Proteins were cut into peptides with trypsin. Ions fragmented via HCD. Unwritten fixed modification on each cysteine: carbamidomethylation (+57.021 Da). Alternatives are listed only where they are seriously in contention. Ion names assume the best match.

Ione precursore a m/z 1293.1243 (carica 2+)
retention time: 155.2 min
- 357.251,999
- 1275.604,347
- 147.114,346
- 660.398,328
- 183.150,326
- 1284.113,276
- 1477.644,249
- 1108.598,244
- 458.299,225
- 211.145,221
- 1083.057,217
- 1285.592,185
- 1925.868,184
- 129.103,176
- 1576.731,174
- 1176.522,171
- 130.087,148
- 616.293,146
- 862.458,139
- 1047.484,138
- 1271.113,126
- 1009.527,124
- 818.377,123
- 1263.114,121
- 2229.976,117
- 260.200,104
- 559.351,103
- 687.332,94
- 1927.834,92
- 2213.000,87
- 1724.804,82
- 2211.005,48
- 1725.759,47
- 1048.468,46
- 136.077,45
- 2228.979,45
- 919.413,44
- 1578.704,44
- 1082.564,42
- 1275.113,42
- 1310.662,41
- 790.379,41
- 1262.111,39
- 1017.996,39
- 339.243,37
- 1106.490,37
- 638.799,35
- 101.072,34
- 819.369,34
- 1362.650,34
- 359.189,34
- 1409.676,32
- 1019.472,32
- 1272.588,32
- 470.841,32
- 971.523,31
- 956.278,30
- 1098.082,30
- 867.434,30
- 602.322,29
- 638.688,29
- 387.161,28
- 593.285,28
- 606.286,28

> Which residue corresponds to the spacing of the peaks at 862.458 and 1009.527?
The interval measures 147.069 and matches phenylalanine (F), residue mass 147.068.

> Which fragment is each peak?
Imm-Q	101.072
y1-H2O	129.103
y1-NH3	130.087
y1	147.114
int. PI-CO	183.150
int. PI	211.145
y2	260.200
y3-H2O	339.243
y3	357.251
b3	359.189
y4	458.299
y5	559.351
b5	616.293
y6	660.398
b6	687.332
a7	790.379
b7	818.377
y8	862.458
b8	919.413
y9	1009.527
b9	1047.484
b20-NH3++	1106.490
y10	1108.598
b10	1176.522
b11	1275.604
precursor-H2O++	1284.113
y12	1310.662
b13	1477.644
b14	1576.731
b17	1925.868
b20-H2O	2211.005
b20	2228.979
b20 isotope	2229.976

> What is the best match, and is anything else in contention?
#1 ARMQEAMTQEVSDVFSDTTTPIK, confident

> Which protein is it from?
Vinculin (VCL, P18206), residues 585 to 607.

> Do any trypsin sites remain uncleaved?
1 altogether: after R2.

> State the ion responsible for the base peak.
m/z 357.251 is labelled y3, which refers to the last 3 residues (PIK), charge 1+.

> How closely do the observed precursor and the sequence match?
The calculated m/z is 1293.1147, so the error is +7.4 ppm.